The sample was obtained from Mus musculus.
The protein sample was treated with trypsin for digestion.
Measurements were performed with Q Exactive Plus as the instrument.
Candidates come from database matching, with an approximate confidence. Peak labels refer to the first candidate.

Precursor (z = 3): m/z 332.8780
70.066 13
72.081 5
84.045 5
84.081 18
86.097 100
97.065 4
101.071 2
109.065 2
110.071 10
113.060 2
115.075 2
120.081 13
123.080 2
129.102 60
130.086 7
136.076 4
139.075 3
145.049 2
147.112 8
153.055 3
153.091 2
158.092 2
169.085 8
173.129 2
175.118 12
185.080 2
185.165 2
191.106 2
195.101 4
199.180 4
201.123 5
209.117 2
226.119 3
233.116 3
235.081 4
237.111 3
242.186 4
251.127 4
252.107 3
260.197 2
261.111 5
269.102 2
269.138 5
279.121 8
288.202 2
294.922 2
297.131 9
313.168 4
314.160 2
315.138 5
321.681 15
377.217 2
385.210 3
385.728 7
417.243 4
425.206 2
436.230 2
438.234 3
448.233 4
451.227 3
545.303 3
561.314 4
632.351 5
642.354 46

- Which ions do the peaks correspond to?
  y1 at 175.118; y3 at 417.243; y4 at 545.303; y5 at 642.354; y5²⁺ at 321.681; y6²⁺ at 385.728; y1-NH3 at 158.092; y5-NH3²⁺ at 313.168; y6-NH3²⁺ at 377.217; a2 at 199.180; int PQ at 226.119; int LK at 242.186; imm P at 70.066; imm E-H2O at 84.045; imm K-NH3 at 84.081; imm L/I at 86.097; imm Q at 101.071

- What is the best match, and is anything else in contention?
  ILKPQLER
Reliability: 98%

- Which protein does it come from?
  Single Ig IL-1-related receptor (Sigirr, Q9JLZ8), residues 183 to 190.

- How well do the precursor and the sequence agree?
  Expected m/z 332.8782; deviation -0.6 ppm.